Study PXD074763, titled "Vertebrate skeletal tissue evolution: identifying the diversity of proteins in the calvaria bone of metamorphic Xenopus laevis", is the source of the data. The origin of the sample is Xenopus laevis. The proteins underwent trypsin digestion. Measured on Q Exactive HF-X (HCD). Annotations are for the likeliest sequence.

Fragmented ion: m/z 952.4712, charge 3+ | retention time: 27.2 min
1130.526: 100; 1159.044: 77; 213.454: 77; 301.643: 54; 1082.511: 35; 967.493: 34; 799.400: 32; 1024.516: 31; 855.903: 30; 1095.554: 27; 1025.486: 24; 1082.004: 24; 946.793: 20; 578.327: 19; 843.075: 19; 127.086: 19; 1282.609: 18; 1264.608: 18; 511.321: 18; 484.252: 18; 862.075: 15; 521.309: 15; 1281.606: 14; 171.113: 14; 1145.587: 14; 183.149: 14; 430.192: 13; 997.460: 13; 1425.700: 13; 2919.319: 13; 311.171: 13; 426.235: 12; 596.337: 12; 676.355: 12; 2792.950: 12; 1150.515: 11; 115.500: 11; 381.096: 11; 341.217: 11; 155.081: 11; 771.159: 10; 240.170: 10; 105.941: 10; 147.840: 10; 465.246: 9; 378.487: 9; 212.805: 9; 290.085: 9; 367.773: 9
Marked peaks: no ion series assigned
Proposed peptide: unknown